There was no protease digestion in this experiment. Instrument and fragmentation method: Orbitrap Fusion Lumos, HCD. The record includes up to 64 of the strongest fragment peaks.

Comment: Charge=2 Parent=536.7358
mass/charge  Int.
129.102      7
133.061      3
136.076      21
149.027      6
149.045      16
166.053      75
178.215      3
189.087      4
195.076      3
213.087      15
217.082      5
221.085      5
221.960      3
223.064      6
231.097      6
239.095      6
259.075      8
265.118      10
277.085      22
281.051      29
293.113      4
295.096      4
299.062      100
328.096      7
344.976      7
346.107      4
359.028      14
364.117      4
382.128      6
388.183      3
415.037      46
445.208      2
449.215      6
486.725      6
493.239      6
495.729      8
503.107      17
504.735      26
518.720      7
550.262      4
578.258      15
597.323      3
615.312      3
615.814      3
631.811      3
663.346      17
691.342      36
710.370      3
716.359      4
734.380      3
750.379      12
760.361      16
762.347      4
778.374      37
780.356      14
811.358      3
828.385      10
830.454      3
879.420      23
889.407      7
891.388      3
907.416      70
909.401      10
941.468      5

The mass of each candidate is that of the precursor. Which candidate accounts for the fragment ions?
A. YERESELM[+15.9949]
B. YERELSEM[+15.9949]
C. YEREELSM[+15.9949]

B. Matched fragment ions of the b and y series: 7 for A, 11 for B and 7 for C.

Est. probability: 99%
Explained peaks: 136.076 imm Y, 166.053 y1, 189.087 int SE-CO, 217.082 int SE, 231.097 y2-CH4SO, 265.118 a2, 277.085 y2-H2O, 293.113 b2, 295.096 y2, 364.117 y3-H2O, 382.128 y3, 445.208 b7-H2O^2+, 449.215 b3, 504.735 parent-CH4SO^2+, 550.262 a4, 578.258 b4, 663.346 a5, 691.342 b5, 716.359 y6-CH4SO, 750.379 a6, 760.361 b6-H2O, 762.347 y6-H2O, 778.374 b6, 780.356 y6, 879.420 a7, 889.407 b7-H2O, 891.388 y7-H2O, 907.416 b7, 909.401 y7